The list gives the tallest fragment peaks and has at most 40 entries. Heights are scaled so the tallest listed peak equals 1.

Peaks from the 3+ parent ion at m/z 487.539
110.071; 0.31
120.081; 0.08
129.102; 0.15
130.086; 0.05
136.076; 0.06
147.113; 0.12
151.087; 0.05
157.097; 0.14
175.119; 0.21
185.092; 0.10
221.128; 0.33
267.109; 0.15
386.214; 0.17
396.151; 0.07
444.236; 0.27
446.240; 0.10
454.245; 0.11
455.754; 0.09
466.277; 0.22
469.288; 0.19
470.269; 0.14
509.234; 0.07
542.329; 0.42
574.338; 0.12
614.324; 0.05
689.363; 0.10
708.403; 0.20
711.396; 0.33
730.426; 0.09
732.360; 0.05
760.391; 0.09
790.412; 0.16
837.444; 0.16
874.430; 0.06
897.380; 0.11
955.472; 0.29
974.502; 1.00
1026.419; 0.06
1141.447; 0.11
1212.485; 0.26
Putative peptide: TFADESGDHDPNR (prob. 99%)
Mods: none; Molecular formula: C59H85N19O25; Monoisotopic mass: 1459.5964 Da; Intensity explained: 24%; Residues whose order the peaks leave open: T1-F2, S6-D10, P11-N12
Fragment ions: y1 at 175.12 | y3 at 386.21 | y8 at 897.38 | y9 at 1026.42 | y10 at 1141.45 | y11 at 1212.49 | a2 at 221.13 | Imm-H at 110.07 | Imm-F at 120.08

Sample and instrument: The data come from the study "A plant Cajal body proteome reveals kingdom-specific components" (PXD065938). Taxon: Nicotiana benthamiana. Recorded for this sample: material: leaf nuclear fractions and isolated Cajal bodies; extract: fluorescence-activated sorted nuclei and particles, crosslink reversed; method: label-free, Orbitrap Exploris 480, top20 HCD; pooled peak list. The digesting enzyme was trypsin. Fragment peaks have been charge-reduced to 1+ wherever their charge could be determined.